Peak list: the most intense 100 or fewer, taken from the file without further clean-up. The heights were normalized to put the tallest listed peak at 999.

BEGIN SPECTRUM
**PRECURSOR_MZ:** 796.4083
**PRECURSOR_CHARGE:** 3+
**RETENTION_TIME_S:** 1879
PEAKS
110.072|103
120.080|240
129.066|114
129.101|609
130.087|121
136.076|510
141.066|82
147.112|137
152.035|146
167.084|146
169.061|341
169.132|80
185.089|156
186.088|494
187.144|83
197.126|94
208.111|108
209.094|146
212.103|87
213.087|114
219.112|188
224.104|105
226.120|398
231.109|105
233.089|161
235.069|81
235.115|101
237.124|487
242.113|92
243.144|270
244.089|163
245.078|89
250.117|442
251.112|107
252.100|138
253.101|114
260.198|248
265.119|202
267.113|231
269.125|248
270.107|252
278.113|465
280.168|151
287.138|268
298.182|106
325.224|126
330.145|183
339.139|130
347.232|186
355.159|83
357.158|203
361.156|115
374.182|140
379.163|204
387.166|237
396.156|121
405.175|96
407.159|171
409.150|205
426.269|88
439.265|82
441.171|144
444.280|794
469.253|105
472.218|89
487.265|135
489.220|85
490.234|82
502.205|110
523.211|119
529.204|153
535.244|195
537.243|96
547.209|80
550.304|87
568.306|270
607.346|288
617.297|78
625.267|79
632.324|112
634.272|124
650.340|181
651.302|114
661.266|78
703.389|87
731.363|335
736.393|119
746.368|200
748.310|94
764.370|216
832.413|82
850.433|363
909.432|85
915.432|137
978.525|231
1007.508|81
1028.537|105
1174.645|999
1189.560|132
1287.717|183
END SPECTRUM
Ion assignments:
147.112: y1 +K
260.198: y2 +I
347.232: y3 +S
444.280: y4 +P
607.346: y5 +Y
736.393: y6 +E
850.433: y7 +N
978.525: y8 +K
1174.645: y10 +PV
1287.717: y11 +L
186.088: b2 +GQ
287.138: b3 +T
129.101: y1-H2O
130.087: y1-NH3
426.269: y4-H2O
832.413: y7-H2O
169.061: b2-NH3
269.125: b3-H2O
270.107: b3-NH3
547.209: b5-NH3
325.224: internal PVK
379.163: internal TYN
407.159: internal NEY
439.265: internal PVKN
568.306: internal PVKNE
136.076: imm(Y)
Top hit: GQTYNYMNKLPVKNEYPSIK
P(correct): 99%
PTMs: none
Chemical formula: C108H167N27O32S
Precursor mass error: +1.7 ppm
Explained intensity: 40%
Bond coverage: 12 of 19
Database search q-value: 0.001
Organism: Oryctolagus cuniculus
Order taken from the database: G1-Q2, Y4-K9, P11-V12

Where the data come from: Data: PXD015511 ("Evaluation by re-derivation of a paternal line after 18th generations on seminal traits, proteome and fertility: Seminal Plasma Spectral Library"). The origin of the sample is Oryctolagus cuniculus. The study asks whether 18 generations of selection for daily weight gain in a paternal rabbit line changed semen traits, the seminal plasma and sperm proteome, and fertility, by comparing two groups re-derived from vitrified embryos. These runs form a spectral library: a pool of seminal plasma from both groups, split into gel slices and run in data-dependent mode to support later SWATH quantification. Pooled seminal plasma was resolved by 1D SDS-PAGE into 5 slices, in-gel trypsin digested, and analysed by nano-LC (C18, 30 min gradient) on a TripleTOF 5600 in data-dependent acquisition for a spectral library. Experimental condition: strain: paternal line R; material: seminal plasma; extract: 1D SDS-PAGE gel slices, in-gel trypsin digest. The peptides result from digestion with trypsin. The mass spectrometer used for acquisition was TripleTOF 5600.